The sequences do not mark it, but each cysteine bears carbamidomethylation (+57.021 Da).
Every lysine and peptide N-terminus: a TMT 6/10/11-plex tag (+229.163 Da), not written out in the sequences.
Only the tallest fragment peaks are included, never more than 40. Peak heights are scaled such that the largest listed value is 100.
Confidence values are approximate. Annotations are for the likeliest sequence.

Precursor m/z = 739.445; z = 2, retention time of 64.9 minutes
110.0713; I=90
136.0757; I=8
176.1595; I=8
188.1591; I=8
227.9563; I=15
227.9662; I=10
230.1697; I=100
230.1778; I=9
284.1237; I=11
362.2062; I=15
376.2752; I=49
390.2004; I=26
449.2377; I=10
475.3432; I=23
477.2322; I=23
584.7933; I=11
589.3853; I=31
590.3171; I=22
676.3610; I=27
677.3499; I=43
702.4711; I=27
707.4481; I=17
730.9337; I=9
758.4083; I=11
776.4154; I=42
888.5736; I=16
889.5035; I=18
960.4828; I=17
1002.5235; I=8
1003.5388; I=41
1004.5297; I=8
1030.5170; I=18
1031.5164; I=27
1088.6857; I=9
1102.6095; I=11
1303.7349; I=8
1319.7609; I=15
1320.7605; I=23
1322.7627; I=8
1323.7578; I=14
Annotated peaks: 230.1697 = whole tag, 362.2062 = a(1), 376.2752 = y(1), 390.2004 = b(1), 449.2377 = a(2), 475.3432 = y(2), 477.2322 = b(2), 589.3853 = y(3), 590.3171 = b(3), 677.3499 = b(4), 702.4711 = y(4), 730.9337 = precursor-NH3++, 758.4083 = b(5)-H2O, 776.4154 = b(5), 888.5736 = y(6), 889.5035 = b(6), 1003.5388 = b(7), 1088.6857 = y(8), 1102.6095 = b(8)
Peptide candidates:
  CSLSVLNVK	very high, 99%
Modified residues: only the fixed ones; Backbone bonds with an ion: 8 of 8; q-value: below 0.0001; Observed mass: 1476.875 Da

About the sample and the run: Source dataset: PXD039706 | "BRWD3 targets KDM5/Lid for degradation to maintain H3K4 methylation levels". Organism of origin: Drosophila melanogaster. Conditions of this sample: material: embryos; time: 18-24 h after egg laying; extract: anti-HA immunoprecipitation; mixed conditions: BRWD3-HA IP and Oregon-R control IP, 3 replicates each. The sample was digested using trypsin. Acquisition: HCD on Orbitrap Fusion.